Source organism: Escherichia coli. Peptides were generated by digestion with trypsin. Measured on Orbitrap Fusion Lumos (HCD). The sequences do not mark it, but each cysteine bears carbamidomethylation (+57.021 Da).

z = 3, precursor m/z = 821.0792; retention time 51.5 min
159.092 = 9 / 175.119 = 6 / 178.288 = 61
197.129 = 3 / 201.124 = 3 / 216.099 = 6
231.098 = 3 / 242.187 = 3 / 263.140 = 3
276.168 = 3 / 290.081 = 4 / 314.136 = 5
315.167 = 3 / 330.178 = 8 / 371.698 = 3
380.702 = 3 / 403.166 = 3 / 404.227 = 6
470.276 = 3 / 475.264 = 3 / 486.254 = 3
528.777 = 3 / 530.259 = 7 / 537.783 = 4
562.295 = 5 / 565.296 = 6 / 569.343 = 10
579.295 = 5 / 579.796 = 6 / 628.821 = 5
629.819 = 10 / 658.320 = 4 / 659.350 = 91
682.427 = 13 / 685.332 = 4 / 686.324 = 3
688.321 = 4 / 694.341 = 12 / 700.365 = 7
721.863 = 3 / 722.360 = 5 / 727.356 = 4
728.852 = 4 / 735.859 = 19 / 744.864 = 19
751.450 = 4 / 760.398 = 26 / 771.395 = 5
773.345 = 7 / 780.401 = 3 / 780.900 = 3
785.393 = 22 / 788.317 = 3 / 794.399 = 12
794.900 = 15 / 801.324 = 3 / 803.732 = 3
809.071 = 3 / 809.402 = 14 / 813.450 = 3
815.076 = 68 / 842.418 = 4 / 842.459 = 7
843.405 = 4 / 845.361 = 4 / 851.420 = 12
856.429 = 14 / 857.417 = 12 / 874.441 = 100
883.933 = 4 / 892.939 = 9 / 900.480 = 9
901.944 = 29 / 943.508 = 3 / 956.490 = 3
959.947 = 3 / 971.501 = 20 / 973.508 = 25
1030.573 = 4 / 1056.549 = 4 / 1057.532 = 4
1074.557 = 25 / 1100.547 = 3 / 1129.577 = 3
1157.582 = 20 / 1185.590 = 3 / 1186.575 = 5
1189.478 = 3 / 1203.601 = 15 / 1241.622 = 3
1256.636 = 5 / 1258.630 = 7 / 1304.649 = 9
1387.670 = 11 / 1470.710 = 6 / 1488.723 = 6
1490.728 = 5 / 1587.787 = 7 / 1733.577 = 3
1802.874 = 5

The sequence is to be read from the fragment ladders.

The precursor at m/z 821.0792 with charge 3+ has a neutral mass of 2460.216 Da.

y ladder from the C-terminus, baseline water + proton = 19.018:
y1 175.119: +156.101 = R
y2 276.168: +101.049 = T
y3 404.227: +128.059 = Q
y4 475.264: +71.037 = A
y5 562.295: +87.031 = S
y6 659.350: +97.055 = P
y7 760.398: +101.048 = T
y8 874.441: +114.043 = N
y9 973.508: +99.067 = V
y10 1074.557: +101.049 = T
y11 1203.601: +129.044 = E
y12 1304.649: +101.048 = T
y13 1490.728: +186.079 = W
From the final y ion to the full peptide (MH+): 970.50 = residues not identified by this step

b series, reading in from the N-terminus, initial value a proton (1.007):
b(n) 470.276: +469.269 = residues not identified by this step
b(n) 569.343: +99.067 = V
b(n) 682.427: +113.084 = L/I
b(n) 842.459: +160.032 = C(+57.02)
b(n) 971.501: +129.042 = E
b(n) 1157.582: +186.081 = W
b(n) 1258.630: +101.048 = T
b(n) 1387.670: +129.040 = E
b(n) 1488.723: +101.053 = T
b(n) 1587.787: +99.064 = V
b(n) 1802.874: +215.087 = perhaps N + T, or Q + S (order unknown)

That gives {469.269}VLCEWTETVNTPSAQTR; these steps do not settle the rest. L = Leu or Ile.

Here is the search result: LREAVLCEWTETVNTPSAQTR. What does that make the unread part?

469.269 = LREA (calculated 469.265)
Peptide mass: 2460.207 Da (calculated).

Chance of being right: 99%
Fragment assignments:
175.119,y1
276.168,y2
404.227,y3
475.264,y4
562.295,y5
659.350,y6
330.178,y6(2+)
760.398,y7
380.702,y7(2+)
874.441,y8
973.508,y9
1074.557,y10
537.783,y10(2+)
1203.601,y11
1304.649,y12
1490.728,y13
470.276,b4
569.343,b5
682.427,b6
842.459,b7
971.501,b8
486.254,b8(2+)
1157.582,b9
579.295,b9(2+)
1258.630,b10
629.819,b10(2+)
1387.670,b11
694.341,b11(2+)
1488.723,b12
744.864,b12(2+)
1587.787,b13
794.399,b13(2+)
851.420,b14(2+)
1802.874,b15
901.944,b15(2+)
371.698,y7-H2O(2+)
856.429,y8-H2O
857.417,y8-NH3
956.490,y9-NH3
1056.549,y10-H2O
1057.532,y10-NH3
528.777,y10-H2O(2+)
1185.590,y11-H2O
1186.575,y11-NH3
685.332,b11-H2O(2+)
1470.710,b12-H2O
735.859,b12-H2O(2+)
785.393,b13-H2O(2+)
842.418,b14-H2O(2+)
892.939,b15-H2O(2+)
943.508,a8
815.076,parent-H2O(3+)
201.124,int TV
216.099,int NT
231.098,int TE
290.081,int CE
315.167,int TVN
403.166,int LCE
159.092,imm W
579.796,b9(2+) isotope
794.900,b13(2+) isotope